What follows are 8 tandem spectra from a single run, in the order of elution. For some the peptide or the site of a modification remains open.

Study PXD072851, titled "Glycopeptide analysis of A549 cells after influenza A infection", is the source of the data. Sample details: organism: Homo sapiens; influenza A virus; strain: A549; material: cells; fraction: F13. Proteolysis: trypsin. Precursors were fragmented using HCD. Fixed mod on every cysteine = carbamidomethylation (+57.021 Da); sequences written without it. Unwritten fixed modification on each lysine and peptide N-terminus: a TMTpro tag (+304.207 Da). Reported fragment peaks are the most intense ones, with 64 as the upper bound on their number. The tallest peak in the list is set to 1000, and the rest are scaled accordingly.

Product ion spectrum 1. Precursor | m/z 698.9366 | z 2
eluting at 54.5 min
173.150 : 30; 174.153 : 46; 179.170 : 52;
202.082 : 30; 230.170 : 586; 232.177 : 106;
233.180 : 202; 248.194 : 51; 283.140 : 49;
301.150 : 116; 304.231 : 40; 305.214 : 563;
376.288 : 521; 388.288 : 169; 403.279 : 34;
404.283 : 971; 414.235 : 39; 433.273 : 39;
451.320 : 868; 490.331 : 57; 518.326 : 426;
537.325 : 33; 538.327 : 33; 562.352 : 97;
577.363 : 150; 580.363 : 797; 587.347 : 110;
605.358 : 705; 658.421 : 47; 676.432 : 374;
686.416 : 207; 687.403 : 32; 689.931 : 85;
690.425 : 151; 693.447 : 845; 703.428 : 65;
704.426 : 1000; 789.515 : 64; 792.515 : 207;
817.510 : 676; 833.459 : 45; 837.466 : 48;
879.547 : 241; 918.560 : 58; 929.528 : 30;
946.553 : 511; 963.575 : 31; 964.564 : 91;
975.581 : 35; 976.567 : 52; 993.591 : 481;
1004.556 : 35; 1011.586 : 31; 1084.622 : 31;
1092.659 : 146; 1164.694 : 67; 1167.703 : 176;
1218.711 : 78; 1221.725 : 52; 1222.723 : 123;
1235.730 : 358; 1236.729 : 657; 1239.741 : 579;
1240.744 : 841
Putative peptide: VNSVIEK
ID confidence: 0.99
Calculated mass: 1395.8583 Da | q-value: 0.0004 | Precursor neutral mass: 1395.859 Da
Identified fragments: 202.082 = int(NS) | 283.140 = int(NSV-H2O) | 301.150 = int(NSV) | 305.214 = tag ion | 376.288 = a1+ | 404.283 = b1+ | 414.235 = int(NSVI) | 451.320 = y1+ | 490.331 = a2+ | 518.326 = b2+ | 562.352 = y2-H2O+ | 577.363 = a3+ | 580.363 = y2+ | 587.347 = b3-H2O+ | 605.358 = b3+ | 676.432 = a4+ | 686.416 = b4-H2O+ | 687.403 = b4-NH3+ | 689.931 = precursor-H2O++ | 690.425 = precursor-NH3++ | 693.447 = y3+ | 704.426 = b4+ | 789.515 = a5+ | 792.515 = y4+ | 817.510 = b5+ | 879.547 = y5+ | 918.560 = a6+ | 929.528 = b6-NH3+ | 946.553 = b6+ | 975.581 = y6-H2O+ | 976.567 = y6-NH3+ | 993.591 = y6+

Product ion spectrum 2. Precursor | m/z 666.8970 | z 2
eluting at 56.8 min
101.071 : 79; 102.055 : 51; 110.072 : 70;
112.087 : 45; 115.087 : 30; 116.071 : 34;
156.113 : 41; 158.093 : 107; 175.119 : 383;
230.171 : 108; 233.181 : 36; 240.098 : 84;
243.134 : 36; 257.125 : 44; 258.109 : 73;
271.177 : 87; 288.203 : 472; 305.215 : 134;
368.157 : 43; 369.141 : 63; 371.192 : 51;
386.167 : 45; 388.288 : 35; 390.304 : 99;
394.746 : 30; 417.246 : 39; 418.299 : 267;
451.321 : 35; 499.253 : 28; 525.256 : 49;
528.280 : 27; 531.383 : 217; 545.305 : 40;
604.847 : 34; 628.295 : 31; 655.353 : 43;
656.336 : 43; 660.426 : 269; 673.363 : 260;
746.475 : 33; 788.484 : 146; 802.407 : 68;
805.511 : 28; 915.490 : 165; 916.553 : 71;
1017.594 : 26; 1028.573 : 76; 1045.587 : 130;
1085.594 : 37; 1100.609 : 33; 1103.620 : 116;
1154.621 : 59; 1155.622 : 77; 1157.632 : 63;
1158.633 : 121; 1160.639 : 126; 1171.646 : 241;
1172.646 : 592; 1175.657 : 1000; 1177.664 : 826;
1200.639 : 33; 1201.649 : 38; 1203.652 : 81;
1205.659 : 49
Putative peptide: LLEQQELR
ID confidence: 0.99
Calculated mass: 1331.7734 Da | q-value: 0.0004 | Precursor neutral mass: 1331.779 Da
Identified fragments: 101.071 = immonium Q | 102.055 = immonium E | 112.087 = immonium R-NH3 | 158.093 = y1-NH3+ | 175.119 = y1+ | 271.177 = y2-NH3+ | 288.203 = y2+ | 305.215 = tag ion | 368.157 = int(EQQ-H2O) | 371.192 = int(LEQ) | 386.167 = int(EQQ) | 390.304 = a1+ | 417.246 = y3+ | 418.299 = b1+ | 499.253 = int(LEQQ) | 528.280 = y4-NH3+ | 531.383 = b2+ | 545.305 = y4+ | 655.353 = y5-H2O+ | 656.336 = y5-NH3+ | 660.426 = b3+ | 673.363 = y5+ | 788.484 = b4+ | 802.407 = y6+ | 915.490 = y7+ | 1017.594 = a6+ | 1045.587 = b6+

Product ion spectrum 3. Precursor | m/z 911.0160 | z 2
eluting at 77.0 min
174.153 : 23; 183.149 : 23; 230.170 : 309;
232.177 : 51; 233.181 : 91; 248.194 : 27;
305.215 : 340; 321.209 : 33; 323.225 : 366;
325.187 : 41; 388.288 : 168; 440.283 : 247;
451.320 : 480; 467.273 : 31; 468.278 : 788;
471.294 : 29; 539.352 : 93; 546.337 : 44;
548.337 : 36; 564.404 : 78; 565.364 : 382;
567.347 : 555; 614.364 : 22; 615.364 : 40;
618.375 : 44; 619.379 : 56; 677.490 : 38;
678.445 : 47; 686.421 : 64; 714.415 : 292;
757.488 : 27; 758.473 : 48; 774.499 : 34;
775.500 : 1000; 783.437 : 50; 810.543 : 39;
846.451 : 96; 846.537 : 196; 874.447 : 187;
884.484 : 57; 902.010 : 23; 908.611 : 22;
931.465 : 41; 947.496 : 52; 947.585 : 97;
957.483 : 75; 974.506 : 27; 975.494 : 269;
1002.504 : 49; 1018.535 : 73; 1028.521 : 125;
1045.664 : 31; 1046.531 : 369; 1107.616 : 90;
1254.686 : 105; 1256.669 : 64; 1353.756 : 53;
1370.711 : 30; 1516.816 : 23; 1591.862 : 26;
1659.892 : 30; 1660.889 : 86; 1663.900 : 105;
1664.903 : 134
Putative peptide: YVFCTAPINK
ID confidence: 0.99
Calculated mass: 1820.0152 Da | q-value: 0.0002 | Precursor neutral mass: 1820.017 Da
Identified fragments: 305.215 = tag ion | 325.187 = int(PIN) | 440.283 = a1+ | 451.320 = y1+ | 468.278 = b1+ | 539.352 = a2+ | 548.337 = y2-NH3+ | 565.364 = y2+ | 567.347 = b2+ | 678.445 = y3+ | 686.421 = a3+ | 714.415 = b3+ | 757.488 = y4-H2O+ | 758.473 = y4-NH3+ | 775.500 = y4+ | 846.451 = a4+ | 846.537 = y5+ | 874.447 = b4+ | 902.010 = precursor-H2O++ | 947.496 = a5+ | 947.585 = y6+ | 957.483 = b5-H2O+ | 975.494 = b5+ | 1018.535 = a6+ | 1028.521 = b6-H2O+ | 1046.531 = b6+ | 1107.616 = y7+ | 1254.686 = y8+ | 1256.669 = b8+ | 1353.756 = y9+ | 1370.711 = b9+

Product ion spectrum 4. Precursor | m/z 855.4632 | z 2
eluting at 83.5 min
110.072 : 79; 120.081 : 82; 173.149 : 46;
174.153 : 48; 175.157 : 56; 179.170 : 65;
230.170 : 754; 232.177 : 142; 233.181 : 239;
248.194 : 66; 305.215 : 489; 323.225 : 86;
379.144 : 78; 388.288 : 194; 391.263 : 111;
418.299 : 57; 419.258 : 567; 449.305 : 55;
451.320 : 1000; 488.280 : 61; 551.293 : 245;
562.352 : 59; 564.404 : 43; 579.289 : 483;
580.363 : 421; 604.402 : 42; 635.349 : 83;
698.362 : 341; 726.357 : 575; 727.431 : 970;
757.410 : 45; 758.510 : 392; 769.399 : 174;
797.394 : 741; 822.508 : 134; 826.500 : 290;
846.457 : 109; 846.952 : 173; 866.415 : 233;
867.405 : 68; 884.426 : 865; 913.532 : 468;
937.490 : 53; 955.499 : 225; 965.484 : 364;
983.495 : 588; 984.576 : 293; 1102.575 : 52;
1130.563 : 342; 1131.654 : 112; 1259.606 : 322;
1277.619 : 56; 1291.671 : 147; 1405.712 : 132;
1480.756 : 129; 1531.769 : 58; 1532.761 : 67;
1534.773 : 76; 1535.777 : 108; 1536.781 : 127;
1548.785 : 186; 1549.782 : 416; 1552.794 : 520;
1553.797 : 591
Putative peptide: NCFASVFEK
ID confidence: 0.99
Calculated mass: 1708.9104 Da | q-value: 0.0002 | Precursor neutral mass: 1708.912 Da
Identified fragments: 120.081 = immonium F | 305.215 = tag ion | 379.144 = int(CFA) | 391.263 = a1+ | 419.258 = b1+ | 451.320 = y1+ | 551.293 = a2+ | 562.352 = y2-H2O+ | 579.289 = b2+ | 580.363 = y2+ | 698.362 = a3+ | 726.357 = b3+ | 727.431 = y3+ | 769.399 = a4+ | 797.394 = b4+ | 826.500 = y4+ | 846.457 = precursor-H2O++ | 846.952 = precursor-NH3++ | 866.415 = b5-H2O+ | 867.405 = b5-NH3+ | 884.426 = b5+ | 913.532 = y5+ | 955.499 = a6+ | 965.484 = b6-H2O+ | 983.495 = b6+ | 984.576 = y6+ | 1102.575 = a7+ | 1130.563 = b7+ | 1259.606 = b8+ | 1291.671 = y8+

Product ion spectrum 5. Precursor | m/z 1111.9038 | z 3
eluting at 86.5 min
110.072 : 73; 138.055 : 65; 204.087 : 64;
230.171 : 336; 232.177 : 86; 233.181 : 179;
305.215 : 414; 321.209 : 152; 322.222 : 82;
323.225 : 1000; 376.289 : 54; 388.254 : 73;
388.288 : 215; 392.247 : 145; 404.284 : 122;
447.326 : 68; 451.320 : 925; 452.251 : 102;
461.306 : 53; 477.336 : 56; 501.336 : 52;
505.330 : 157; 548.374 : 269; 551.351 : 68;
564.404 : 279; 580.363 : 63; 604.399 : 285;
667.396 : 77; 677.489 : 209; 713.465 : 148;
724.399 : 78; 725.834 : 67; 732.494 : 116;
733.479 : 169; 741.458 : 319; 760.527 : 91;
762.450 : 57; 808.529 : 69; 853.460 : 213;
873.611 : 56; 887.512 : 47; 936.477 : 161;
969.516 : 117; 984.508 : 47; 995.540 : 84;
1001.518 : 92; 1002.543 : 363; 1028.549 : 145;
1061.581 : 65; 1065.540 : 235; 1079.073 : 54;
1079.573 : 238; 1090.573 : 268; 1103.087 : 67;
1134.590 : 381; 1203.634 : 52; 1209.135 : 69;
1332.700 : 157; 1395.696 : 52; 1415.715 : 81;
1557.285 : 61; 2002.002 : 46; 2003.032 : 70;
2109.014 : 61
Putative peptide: M(+15.99)ISEGLDPDLLERPDAPVPDGESEK
ID confidence: 0.90
Calculated mass: 3332.6943 Da | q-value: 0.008 | Precursor neutral mass: 3332.690 Da
Identified fragments: 305.215 = tag ion | 451.320 = y1+ | 452.251 = b1+ | 501.336 = b2-CH4SO+ | 580.363 = y2+ | 667.396 = y3+ | 724.399 = int(PDLLER) | 853.460 = y5+ | 887.512 = b6-CH4SO+ | 1001.518 = b15++ | 1002.543 = b7-CH4SO+ | 1028.549 = y16++ | 1065.540 = y7+ | 1090.573 = precursor-CH4SO+++ | 1134.590 = y18++ | 1332.700 = y10+ | 2002.002 = b15+

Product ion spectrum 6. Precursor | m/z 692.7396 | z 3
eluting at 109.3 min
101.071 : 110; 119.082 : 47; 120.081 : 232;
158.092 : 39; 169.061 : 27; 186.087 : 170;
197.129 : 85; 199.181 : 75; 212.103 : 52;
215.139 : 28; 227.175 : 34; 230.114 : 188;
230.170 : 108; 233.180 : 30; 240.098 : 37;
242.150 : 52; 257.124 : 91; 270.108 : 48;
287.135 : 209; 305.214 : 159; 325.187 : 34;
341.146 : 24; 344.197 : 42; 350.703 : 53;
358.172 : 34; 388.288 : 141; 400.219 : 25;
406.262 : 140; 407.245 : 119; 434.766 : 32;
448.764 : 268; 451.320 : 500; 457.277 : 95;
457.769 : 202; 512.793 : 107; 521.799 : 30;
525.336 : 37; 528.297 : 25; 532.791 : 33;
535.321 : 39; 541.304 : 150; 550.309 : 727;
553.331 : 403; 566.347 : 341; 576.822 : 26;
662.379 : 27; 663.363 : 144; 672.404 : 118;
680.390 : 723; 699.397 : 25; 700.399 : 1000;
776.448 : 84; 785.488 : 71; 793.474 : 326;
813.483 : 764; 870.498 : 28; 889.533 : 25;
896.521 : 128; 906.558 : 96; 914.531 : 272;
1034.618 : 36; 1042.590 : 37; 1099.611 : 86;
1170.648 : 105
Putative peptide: TFFLTQGALLNDK
ID confidence: 0.80
Lower-ranked matches: TFFLTQGALINDK, probability 0.20
These differ only by I and L, which have the same mass.
Precursor neutral mass: 2075.197 Da
Identified fragments, taking the likeliest candidate: 101.071 = immonium Q | 120.081 = immonium F | 158.092 = int(QG-CO) | 186.087 = int(QG) | 197.129 = int(LT-H2O) | 199.181 = int(LL-CO) | 212.103 = int(TQ-H2O) | 215.139 = int(LT) | 227.175 = int(LL) | 230.114 = int(TQ) | 242.150 = int(GAL) | 257.124 = int(QGA) | 287.135 = int(TQG) | 305.214 = tag ion | 358.172 = int(TQGA) | 400.219 = int(LTQG) | 406.262 = b1+ | 451.320 = y1+ | 525.336 = a2+ | 535.321 = b2-H2O+ | 553.331 = b2+ | 566.347 = y2+ | 662.379 = y3-H2O+ | 663.363 = y3-NH3+ | 672.404 = a3+ | 680.390 = y3+ | 700.399 = b3+ | 776.448 = y4-NH3+ | 785.488 = a4+ | 793.474 = y4+ | 813.483 = b4+ | 889.533 = y5-NH3+ | 896.521 = b5-H2O+ | 906.558 = y5+ | 914.531 = b5+ | 1034.618 = y7+ | 1042.590 = b6+ | 1099.611 = b7+ | 1170.648 = b8+

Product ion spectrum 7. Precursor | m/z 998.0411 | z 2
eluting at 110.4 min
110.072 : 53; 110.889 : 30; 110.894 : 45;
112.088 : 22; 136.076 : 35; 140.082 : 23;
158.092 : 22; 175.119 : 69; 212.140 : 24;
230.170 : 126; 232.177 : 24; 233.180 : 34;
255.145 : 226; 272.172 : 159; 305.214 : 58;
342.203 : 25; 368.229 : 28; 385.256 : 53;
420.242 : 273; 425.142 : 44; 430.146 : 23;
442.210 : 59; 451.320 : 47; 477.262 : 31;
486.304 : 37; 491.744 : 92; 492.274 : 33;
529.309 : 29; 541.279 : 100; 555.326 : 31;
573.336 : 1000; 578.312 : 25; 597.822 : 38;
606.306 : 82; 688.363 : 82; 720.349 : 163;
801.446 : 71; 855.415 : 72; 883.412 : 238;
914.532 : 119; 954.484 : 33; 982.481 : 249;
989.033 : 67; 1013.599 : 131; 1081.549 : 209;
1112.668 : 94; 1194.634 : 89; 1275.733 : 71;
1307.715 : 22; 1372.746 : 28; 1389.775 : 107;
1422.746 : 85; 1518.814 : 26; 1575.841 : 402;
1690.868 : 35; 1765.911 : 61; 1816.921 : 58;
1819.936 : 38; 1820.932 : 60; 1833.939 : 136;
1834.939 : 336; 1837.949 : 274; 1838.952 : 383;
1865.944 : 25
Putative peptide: DGENYVVLLDSTLPR
ID confidence: 0.99
Calculated mass: 1994.0645 Da | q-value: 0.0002 | Precursor neutral mass: 1994.068 Da
Identified fragments: 112.088 = immonium R-NH3 | 136.076 = immonium Y | 158.092 = y1-NH3+ | 175.119 = y1+ | 255.145 = y2-NH3+ | 272.172 = y2+ | 305.214 = tag ion | 342.203 = int(LLD) | 368.229 = y3-NH3+ | 385.256 = y3+ | 420.242 = b1+ | 477.262 = b2+ | 486.304 = y4+ | 555.326 = y5-H2O+ | 573.336 = y5+ | 578.312 = a3+ | 606.306 = b3+ | 688.363 = y6+ | 720.349 = b4+ | 801.446 = y7+ | 855.415 = a5+ | 883.412 = b5+ | 914.532 = y8+ | 954.484 = a6+ | 982.481 = b6+ | 989.033 = precursor-H2O++ | 1013.599 = y9+ | 1081.549 = b7+ | 1112.668 = y10+ | 1194.634 = b8+ | 1275.733 = y11+ | 1307.715 = b9+ | 1372.746 = y12-NH3+ | 1389.775 = y12+ | 1422.746 = b10+ | 1518.814 = y13+ | 1575.841 = y14+

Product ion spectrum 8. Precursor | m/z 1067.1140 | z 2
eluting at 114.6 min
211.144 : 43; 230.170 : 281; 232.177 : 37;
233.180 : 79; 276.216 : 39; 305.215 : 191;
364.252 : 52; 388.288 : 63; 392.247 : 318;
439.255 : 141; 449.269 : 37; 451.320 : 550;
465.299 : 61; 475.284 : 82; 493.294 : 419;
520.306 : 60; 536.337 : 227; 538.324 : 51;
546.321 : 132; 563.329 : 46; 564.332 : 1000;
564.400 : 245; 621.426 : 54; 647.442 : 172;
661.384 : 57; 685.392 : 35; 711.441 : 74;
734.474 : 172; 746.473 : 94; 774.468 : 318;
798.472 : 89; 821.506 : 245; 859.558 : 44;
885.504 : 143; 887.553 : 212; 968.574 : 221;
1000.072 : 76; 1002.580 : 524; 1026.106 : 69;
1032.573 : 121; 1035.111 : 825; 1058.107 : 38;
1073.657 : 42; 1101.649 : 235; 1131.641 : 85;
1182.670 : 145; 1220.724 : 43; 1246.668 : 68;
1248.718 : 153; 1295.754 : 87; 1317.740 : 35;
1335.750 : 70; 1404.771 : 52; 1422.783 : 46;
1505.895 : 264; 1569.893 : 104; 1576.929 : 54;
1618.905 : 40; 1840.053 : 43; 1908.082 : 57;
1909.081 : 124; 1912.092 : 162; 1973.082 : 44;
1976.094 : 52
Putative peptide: STAPLLDVFSSM(+15.99)LK
ID confidence: 0.99
Calculated mass: 2132.2048 Da | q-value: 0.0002 | Precursor neutral mass: 2132.213 Da
Identified fragments: 211.144 = int(PL) | 305.215 = tag ion | 364.252 = a1+ | 392.247 = b1+ | 439.255 = int(PLLD) | 451.320 = y1+ | 465.299 = a2+ | 475.284 = b2-H2O+ | 493.294 = b2+ | 536.337 = a3+ | 538.324 = int(PLLDV) | 546.321 = b3-H2O+ | 564.332 = b3+ | 564.400 = y2+ | 647.442 = y3-CH4SO+ | 661.384 = b4+ | 685.392 = int(PLLDVF) | 711.441 = y3+ | 734.474 = y4-CH4SO+ | 746.473 = a5+ | 774.468 = b5+ | 798.472 = y4+ | 821.506 = y5-CH4SO+ | 859.558 = a6+ | 885.504 = y5+ | 887.553 = b6+ | 968.574 = y6-CH4SO+ | 1002.580 = b7+ | 1032.573 = y6+ | 1035.111 = precursor-CH4SO++ | 1058.107 = precursor-H2O++ | 1073.657 = a8+ | 1101.649 = b8+ | 1131.641 = y7+ | 1182.670 = y8-CH4SO+ | 1220.724 = a9+ | 1246.668 = y8+ | 1248.718 = b9+ | 1295.754 = y9-CH4SO+ | 1317.740 = b10-H2O+ | 1335.750 = b10+ | 1404.771 = b11-H2O+ | 1422.783 = b11+ | 1505.895 = y11-CH4SO+ | 1569.893 = y11+ | 1576.929 = y12-CH4SO+ | 1618.905 = b13-CH4SO+